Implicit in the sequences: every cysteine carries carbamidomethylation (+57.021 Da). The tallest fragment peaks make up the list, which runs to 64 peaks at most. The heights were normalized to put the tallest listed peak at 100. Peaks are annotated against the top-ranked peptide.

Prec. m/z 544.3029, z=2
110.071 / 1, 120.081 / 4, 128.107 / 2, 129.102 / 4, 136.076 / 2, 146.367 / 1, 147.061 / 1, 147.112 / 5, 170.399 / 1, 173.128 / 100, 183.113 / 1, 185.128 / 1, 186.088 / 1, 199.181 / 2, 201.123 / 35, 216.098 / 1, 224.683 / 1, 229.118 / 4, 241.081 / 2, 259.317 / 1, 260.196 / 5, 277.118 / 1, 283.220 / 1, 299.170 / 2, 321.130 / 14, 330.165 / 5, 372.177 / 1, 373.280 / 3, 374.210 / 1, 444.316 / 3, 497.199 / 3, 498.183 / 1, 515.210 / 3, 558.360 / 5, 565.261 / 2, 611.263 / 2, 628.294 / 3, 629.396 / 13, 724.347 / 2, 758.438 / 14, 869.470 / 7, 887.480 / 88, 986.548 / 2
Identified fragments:
ion	m/z
y_1 +K	147.112
y_2 +L	260.196
y_3 +L	373.280
y_4 +A	444.316
y_5 +N	558.360
y_6 +A	629.396
y_7 +E	758.438
y_8 +E	887.480
y_9 +V	986.548
b_2 +TV	201.123
b_3 +E	330.165
y_1-H2O	129.102
y_8-H2O	869.470
b_2-H2O	183.113
a_2	173.128
internal AL	185.128
internal AN	186.088
internal VE	229.118
internal NAL	299.170
Plausible peptides: {"TVEEANALLK": "very high"}
Elemental formula: C47H82N12O17
Monoisotopic mass: 1086.5921 Da
Explained intensity: 85%
Bond coverage: 9 of 9
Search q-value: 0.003
Specificity: one end was not made by the enzyme

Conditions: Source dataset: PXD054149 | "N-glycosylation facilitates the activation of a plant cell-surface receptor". The sample material stems from Arabidopsis thaliana. Conditions of this sample: material: seedlings, MIK2-HA gel band; genotype: 35S::MIK2-HA overexpression; time: 2 weeks; medium: 1/2 MS plates; extract: anti-HA immunoprecipitation, in-gel trypsin digest. The proteins had been digested by trypsin. For these measurements the instrument was Orbitrap Fusion Lumos and fragmentation was done by HCD.